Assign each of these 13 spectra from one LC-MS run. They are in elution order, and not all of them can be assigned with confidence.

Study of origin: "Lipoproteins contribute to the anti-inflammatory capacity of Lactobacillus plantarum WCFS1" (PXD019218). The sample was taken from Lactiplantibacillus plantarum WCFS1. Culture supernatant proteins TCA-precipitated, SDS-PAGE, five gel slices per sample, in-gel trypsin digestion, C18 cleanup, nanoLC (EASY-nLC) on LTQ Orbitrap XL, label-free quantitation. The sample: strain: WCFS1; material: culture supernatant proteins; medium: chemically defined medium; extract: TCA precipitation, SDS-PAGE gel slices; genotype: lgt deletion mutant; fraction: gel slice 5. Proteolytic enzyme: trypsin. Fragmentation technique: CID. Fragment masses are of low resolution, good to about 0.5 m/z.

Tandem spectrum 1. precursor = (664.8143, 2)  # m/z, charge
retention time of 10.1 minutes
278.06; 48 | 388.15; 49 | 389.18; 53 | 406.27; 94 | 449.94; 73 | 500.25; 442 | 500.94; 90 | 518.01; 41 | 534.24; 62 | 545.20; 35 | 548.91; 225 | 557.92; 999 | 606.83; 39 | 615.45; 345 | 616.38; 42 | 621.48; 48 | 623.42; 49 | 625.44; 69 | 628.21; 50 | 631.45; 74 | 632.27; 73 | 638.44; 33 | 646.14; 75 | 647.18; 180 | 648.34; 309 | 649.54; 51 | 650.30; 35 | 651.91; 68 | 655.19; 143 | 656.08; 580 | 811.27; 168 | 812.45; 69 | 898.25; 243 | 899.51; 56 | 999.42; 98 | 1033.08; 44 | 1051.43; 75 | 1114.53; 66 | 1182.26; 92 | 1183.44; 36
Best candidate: VDDTSYNKQMK 99%
Precursor error: +4.7 ppm; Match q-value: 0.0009; Precursor neutral mass: 1327.614 Da
Peak labels: 278.06 [y2], 388.15 [y3-H2O], 389.18 [y3-NH3], 406.27 [y3 or y6(2+)], 449.94 [y7(2+)], 500.25 [y8(2+)], 518.01 [b5], 534.24 [y4], 548.91 [y9-H2O(2+)], 557.92 [y9(2+)], 615.45 [y10(2+)], 648.34 [y5], 656.08 [parent-H2O(2+)], 811.27 [y6], 812.45 [y6 isotope], 898.25 [y7], 999.42 [y8], 1051.43 [b9], 1114.53 [y9], 1182.26 [b10], 1183.44 [b10 isotope]

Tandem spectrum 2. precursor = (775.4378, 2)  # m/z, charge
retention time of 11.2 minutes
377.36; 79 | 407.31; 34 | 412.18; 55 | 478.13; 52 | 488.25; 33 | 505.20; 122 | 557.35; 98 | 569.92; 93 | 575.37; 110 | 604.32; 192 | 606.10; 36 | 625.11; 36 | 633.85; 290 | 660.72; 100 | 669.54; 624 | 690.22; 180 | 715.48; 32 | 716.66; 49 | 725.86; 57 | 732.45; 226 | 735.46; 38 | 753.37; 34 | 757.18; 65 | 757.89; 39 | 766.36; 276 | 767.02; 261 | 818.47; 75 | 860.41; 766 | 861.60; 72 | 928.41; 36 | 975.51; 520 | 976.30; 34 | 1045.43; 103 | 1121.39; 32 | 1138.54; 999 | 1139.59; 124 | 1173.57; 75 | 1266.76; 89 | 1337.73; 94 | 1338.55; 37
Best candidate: VLAKYDKQVQTTR 99%
Precursor error: -0.9 ppm; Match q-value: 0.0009; Precursor neutral mass: 1548.861 Da
Peak labels: 377.36 [y3], 412.18 [b4], 505.20 [y4], 557.35 [b5-H2O], 569.92 [y9(2+)], 575.37 [b5], 604.32 [y5], 633.85 [y10(2+)], 669.54 [y11(2+)], 690.22 [b6], 715.48 [y6-NH3], 725.86 [y12(2+)], 732.45 [y6], 766.36 [parent-H2O(2+)], 818.47 [b7], 860.41 [y7], 861.60 [y7 isotope], 928.41 [b8-H2O], 975.51 [y8], 1045.43 [b9], 1138.54 [y9], 1139.59 [y9 isotope], 1173.57 [b10], 1266.76 [y10], 1337.73 [y11], 1338.55 [y11 isotope]

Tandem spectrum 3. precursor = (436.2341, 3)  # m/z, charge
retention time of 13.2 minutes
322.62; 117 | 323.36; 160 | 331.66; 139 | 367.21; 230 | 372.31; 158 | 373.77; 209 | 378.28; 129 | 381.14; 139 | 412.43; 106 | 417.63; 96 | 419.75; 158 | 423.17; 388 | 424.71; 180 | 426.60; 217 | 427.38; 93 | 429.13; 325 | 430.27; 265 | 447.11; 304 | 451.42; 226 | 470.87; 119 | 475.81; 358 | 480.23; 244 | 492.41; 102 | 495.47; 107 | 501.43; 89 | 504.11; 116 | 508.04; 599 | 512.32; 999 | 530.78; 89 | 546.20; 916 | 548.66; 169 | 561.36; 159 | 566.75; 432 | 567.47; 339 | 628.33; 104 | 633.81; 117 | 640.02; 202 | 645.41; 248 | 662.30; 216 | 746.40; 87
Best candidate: TKMSITVNNNGK 90%
Precursor error: +7.2 ppm; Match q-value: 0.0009; Precursor neutral mass: 1305.680 Da
Peak labels: 331.66 [b6(2+)], 373.77 [y7(2+)], 381.14 [b7(2+)], 495.47 [b9(2+)], 546.20 [y5], 561.36 [b5], 645.41 [y6], 662.30 [b6], 746.40 [y7]

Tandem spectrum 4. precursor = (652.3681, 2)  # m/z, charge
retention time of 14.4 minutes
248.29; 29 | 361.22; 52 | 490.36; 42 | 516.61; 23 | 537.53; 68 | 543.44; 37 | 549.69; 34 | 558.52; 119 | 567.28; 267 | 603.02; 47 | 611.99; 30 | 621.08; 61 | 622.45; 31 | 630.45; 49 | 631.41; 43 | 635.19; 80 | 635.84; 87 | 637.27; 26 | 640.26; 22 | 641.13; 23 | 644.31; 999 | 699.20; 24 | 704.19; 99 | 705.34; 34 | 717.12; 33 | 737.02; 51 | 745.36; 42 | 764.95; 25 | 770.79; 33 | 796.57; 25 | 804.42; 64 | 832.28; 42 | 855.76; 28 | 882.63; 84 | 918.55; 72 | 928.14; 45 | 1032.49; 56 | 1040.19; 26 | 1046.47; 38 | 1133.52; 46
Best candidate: TELQKTIAANSK 90%
Precursor error: +5.6 ppm; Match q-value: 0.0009; Precursor neutral mass: 1302.722 Da
Peak labels: 644.31 [parent-NH3(2+)], 704.19 [y7], 705.34 [y7 isotope], 832.28 [y8]

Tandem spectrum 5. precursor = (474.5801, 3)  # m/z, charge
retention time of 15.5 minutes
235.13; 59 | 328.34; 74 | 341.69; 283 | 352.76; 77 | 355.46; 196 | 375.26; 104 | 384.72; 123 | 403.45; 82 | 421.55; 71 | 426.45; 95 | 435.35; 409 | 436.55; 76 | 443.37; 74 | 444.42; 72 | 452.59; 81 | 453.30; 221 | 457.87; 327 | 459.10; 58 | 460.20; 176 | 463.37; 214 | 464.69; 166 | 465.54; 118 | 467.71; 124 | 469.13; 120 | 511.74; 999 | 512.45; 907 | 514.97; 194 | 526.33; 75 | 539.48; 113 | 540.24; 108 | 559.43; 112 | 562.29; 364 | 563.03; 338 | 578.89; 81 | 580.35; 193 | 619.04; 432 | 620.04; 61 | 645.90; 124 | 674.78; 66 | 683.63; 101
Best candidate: MMDKQTQVATIR 90%
Precursor error: +1.3 ppm; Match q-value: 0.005; Precursor neutral mass: 1420.718 Da
Peak labels: 235.13 [a2], 443.37 [y4-NH3], 460.20 [y4], 559.43 [y5], 580.35 [y10(2+)], 645.90 [y11(2+)]

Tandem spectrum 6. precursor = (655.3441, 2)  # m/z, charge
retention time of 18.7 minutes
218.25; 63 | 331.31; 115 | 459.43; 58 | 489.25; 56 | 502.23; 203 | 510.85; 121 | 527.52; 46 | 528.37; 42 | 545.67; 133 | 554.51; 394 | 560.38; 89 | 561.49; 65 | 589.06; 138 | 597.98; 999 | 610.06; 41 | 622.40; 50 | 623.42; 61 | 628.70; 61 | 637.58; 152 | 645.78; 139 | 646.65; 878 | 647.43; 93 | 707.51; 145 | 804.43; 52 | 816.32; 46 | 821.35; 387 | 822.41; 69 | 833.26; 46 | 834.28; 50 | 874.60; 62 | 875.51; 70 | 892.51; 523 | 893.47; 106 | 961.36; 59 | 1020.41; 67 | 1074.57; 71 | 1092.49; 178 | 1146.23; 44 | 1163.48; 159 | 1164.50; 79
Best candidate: DSSQANFTKLAK 99%
Precursor error: +4.8 ppm; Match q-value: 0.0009; Precursor neutral mass: 1308.674 Da
Peak labels: 218.25 [y2], 331.31 [y3], 459.43 [y4], 489.25 [b5], 510.85 [y9(2+)], 554.51 [y10(2+)], 560.38 [y5], 589.06 [y11-H2O(2+)], 597.98 [y11(2+)], 646.65 [parent-H2O(2+)], 707.51 [y6], 804.43 [y7-NH3], 821.35 [y7], 822.41 [y7 isotope], 833.26 [b8-H2O], 834.28 [b8-NH3], 874.60 [y8-H2O], 875.51 [y8-NH3], 892.51 [y8], 893.47 [y8 isotope], 961.36 [b9-H2O], 1020.41 [y9], 1074.57 [b10-H2O], 1092.49 [b10], 1163.48 [b11], 1164.50 [b11 isotope]

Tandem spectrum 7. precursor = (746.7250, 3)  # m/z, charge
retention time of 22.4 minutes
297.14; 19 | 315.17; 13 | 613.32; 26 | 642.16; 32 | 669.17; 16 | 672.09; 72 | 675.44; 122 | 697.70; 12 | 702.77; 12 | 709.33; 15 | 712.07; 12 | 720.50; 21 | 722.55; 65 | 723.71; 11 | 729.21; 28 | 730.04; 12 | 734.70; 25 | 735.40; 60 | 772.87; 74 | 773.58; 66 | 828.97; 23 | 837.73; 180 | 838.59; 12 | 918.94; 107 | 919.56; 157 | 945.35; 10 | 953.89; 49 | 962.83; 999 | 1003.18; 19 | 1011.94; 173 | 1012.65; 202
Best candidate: NTVSYETTPLYKGNERIPR 90%
Precursor error: +4.1 ppm; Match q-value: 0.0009; Precursor neutral mass: 2237.153 Da
Peak labels: 642.16 [y16(3+)], 672.09 [y11(2+)], 675.44 [y17(3+)], 722.55 [y12(2+)], 772.87 [y13(2+)], 837.73 [y14(2+)], 962.83 [y16(2+)], 1011.94 [y17(2+)]

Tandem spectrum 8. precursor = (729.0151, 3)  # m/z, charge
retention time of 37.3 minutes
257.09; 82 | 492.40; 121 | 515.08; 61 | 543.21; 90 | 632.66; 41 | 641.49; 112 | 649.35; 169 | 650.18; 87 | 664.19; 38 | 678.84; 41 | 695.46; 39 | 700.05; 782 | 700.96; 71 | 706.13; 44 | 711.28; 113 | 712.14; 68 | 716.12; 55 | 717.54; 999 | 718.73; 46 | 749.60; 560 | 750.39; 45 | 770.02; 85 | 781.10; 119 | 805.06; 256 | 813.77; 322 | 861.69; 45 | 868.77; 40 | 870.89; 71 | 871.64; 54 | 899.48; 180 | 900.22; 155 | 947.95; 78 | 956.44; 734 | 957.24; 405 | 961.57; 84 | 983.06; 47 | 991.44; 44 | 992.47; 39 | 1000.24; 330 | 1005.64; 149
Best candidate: WSNGDQVTAQDFVYGWRR 99%
Precursor error: +4.5 ppm; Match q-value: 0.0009; Precursor neutral mass: 2184.023 Da
Peak labels: 492.40 [y7(2+)], 543.21 [b5-NH3], 649.35 [y10(2+)], 700.05 [y11(2+)], 749.60 [y12(2+)], 813.77 [y13(2+)], 870.89 [y14(2+)], 899.48 [y15(2+)], 956.44 [y16(2+)], 1000.24 [y17(2+)]

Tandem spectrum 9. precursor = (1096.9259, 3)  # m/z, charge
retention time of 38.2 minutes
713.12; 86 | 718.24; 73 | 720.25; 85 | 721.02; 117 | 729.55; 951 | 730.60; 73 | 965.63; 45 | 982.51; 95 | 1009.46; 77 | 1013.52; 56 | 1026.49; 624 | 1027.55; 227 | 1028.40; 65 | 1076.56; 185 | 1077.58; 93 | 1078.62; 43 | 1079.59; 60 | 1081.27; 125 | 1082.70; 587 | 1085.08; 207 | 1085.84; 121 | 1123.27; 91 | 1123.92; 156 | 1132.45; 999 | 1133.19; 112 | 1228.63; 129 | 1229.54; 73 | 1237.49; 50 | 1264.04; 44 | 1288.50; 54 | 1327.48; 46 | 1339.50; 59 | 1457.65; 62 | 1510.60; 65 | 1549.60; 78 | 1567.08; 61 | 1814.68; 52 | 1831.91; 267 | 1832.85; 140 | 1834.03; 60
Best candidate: RLGATITPTDSFQQSIDLVSQGRVAGTINSR 60%
Precursor neutral mass: 3287.756 Da
Peak labels: 713.12 [b7], 718.24 [y7], 729.55 [y14(2+)], 1009.46 [b10-NH3], 1026.49 [b10], 1027.55 [b10 isotope], 1079.59 [y20-H2O(2+)], 1123.27 [y21-H2O(2+)], 1132.45 [y21(2+)], 1228.63 [y12-NH3], 1229.54 [y12-NH3 isotope], 1288.50 [y24(2+)], 1327.48 [y13-NH3], 1339.50 [y25(2+)], 1457.65 [y14], 1510.60 [y29(2+)], 1567.08 [y30(2+)], 1831.91 [b17], 1832.85 [b17 isotope]

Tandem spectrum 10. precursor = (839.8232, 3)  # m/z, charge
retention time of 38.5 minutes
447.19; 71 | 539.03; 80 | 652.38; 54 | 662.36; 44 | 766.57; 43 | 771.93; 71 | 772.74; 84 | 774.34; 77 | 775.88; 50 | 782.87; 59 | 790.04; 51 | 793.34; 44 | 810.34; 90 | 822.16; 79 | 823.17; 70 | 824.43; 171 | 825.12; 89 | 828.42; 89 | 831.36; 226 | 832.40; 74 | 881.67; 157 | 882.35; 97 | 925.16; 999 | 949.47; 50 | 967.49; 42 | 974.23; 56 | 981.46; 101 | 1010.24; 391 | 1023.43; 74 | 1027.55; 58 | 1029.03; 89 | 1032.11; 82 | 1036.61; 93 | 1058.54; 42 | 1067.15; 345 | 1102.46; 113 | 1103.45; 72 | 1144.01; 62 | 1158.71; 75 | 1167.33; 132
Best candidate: IAEANGLSNPNLIIAGKTINIPGVK 90%
Precursor error: +6.0 ppm; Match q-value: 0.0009; Precursor neutral mass: 2516.448 Da
Peak labels: 652.38 [b7-NH3], 662.36 [y13(2+)], 775.88 [y15(2+)], 824.43 [y16(2+) or y8-NH3], 881.67 [y17(2+)], 925.16 [y18(2+)], 949.47 [b10-H2O], 967.49 [b10], 981.46 [y19(2+)], 1010.24 [y20(2+)], 1067.15 [y21(2+)], 1102.46 [y22(2+)], 1167.33 [y23(2+)]

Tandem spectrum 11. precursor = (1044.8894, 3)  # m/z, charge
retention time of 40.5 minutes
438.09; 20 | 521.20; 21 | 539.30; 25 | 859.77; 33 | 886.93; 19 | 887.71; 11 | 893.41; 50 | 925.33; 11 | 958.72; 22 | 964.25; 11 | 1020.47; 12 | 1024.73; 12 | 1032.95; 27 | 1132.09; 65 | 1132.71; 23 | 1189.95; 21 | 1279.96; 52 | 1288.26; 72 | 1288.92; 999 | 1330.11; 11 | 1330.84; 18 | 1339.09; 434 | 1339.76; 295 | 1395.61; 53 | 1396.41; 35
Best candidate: LGATITPTDSFQQSIDLVSQGRVAGTINSR 60%
Precursor neutral mass: 3131.646 Da
Peak labels: 539.30 [b6-H2O], 859.77 [y24(3+)], 893.41 [y25(3+)], 1132.09 [y21(2+)], 1189.95 [y22(2+)], 1288.92 [y24(2+)], 1339.09 [y25(2+)], 1395.61 [y26(2+)]

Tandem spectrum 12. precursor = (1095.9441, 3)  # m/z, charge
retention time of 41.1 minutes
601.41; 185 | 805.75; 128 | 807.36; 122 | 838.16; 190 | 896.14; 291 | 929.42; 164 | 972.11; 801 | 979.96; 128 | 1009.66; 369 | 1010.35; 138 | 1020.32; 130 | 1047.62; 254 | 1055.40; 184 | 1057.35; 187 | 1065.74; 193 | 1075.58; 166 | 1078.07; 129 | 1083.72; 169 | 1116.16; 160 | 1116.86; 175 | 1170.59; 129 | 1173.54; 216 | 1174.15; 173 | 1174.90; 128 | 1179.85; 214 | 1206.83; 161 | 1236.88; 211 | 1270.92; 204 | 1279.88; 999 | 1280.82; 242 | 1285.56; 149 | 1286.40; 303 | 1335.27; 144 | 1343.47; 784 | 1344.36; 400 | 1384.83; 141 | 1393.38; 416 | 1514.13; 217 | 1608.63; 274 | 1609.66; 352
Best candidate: INSSVVKPDDAATRGQIFHIAHLVDVEIIK 90%
Precursor error: +6.8 ppm; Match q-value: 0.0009; Precursor neutral mass: 3284.810 Da
Peak labels: 601.41 [y5], 807.36 [b8-H2O], 896.14 [b25(3+) or y24(3+)], 929.42 [y25(3+)], 972.11 [b27(3+)], 1009.66 [b28(3+)], 1020.32 [y28(3+)], 1047.62 [y9-H2O or b29(3+)], 1055.40 [b10], 1065.74 [y9], 1075.58 [b20(2+)], 1116.16 [y20(2+)], 1170.59 [b22-H2O(2+)], 1173.54 [y21(2+)], 1179.85 [b22(2+)], 1279.88 [y23(2+)], 1285.56 [b24(2+)], 1343.47 [b25(2+)], 1393.38 [y25(2+)], 1514.13 [b28(2+)]

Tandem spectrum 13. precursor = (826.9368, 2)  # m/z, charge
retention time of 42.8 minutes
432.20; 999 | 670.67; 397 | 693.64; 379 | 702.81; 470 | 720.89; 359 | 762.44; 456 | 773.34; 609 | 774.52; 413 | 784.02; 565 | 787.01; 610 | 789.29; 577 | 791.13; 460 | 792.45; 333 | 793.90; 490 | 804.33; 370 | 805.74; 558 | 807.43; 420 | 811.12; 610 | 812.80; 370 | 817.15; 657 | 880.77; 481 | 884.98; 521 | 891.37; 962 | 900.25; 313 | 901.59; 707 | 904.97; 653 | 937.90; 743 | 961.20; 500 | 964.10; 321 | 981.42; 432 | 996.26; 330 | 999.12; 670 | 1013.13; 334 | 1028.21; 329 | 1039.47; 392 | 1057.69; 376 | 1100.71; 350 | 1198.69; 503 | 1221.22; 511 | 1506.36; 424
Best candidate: VLELSDYAQAMTALK 90%
Precursor error: +6.0 ppm; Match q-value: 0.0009; Precursor neutral mass: 1651.859 Da
Peak labels: 432.20 [y4], 720.89 [y13(2+)], 762.44 [y7], 891.37 [b8], 996.26 [y9], 1198.69 [y11]